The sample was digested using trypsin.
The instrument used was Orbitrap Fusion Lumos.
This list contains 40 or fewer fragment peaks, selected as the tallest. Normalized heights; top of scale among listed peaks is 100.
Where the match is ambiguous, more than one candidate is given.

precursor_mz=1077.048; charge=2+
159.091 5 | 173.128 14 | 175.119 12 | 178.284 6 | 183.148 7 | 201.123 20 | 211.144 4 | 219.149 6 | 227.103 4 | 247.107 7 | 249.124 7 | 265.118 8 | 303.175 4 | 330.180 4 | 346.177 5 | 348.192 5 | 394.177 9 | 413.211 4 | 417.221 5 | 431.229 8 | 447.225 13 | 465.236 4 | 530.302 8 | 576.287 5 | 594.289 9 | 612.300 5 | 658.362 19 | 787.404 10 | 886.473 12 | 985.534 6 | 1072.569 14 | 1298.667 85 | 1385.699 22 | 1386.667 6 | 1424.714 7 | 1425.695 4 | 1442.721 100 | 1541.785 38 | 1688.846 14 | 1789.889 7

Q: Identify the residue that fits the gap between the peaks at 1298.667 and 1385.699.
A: For a gap of 87.032, the match is serine (S), with residue mass 87.032.

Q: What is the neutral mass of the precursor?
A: That works out to 2152.081 Da: (m/z − 1.00728) × 2.

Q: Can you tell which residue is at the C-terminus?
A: R, arginine.

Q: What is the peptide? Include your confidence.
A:
#1 TVYTFVGSPESVVEGALNGAR (very strong)

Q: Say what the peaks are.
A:
mz,ion
1442.721,y15
1298.667,y13
1541.785,y16
1385.699,y14
201.123,b2
658.362,y7
1072.569,y11
1688.846,y17
173.128,a2
447.225,b4-H2O
175.119,y1
886.473,y9
787.404,y8
594.289,b5-H2O
530.302,y5
265.118,int. YT
1424.714,y15-H2O
1789.889,y18
249.124,int. TF
247.107,int. YT-H2O
985.534,y10
417.221,y4
348.192,int. TFV
346.177,b3-H2O
612.300,b5
303.175,y3
1425.695,y15-NH3
330.180,int. TFV-H2O
227.103,int. PE
465.236,b4

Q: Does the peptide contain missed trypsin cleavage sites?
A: No, none.

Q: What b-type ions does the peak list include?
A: b2, b4 and b5.